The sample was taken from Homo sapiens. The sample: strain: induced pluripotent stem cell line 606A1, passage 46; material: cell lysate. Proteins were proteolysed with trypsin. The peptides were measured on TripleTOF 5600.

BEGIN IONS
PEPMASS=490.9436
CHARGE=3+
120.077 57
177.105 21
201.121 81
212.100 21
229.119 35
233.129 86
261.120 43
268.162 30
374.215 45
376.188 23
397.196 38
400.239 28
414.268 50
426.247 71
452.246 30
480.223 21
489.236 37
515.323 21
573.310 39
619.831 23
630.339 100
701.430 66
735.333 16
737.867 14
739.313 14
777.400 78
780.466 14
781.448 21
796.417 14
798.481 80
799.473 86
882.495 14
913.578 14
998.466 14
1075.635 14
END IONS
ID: DLAPYLPSVTPGLK
Assignment confidence: strong, 90%
Modified residues: none
Chemical formula: C69H111N15O20
Calculated monoisotopic mass: 1469.8130 Da
Mass error: -2.7 ppm
Matched intensity: 27%
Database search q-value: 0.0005
Source protein: Stalled ribosome sensor GCN1 (GCN1, Q92616)
Residues: 1650-1663
Measured neutral mass: 1469.809 Da
Stretches of unproven order: D1-L2, A3-L6, S8-V9, P11-K14
Peak labels: 201.121 -> a2; 229.119 -> b2; 414.268 -> y4; 515.323 -> y5; 701.430 -> y7; 780.466 -> y8-H2O; 781.448 -> y8-NH3; 798.481 -> y8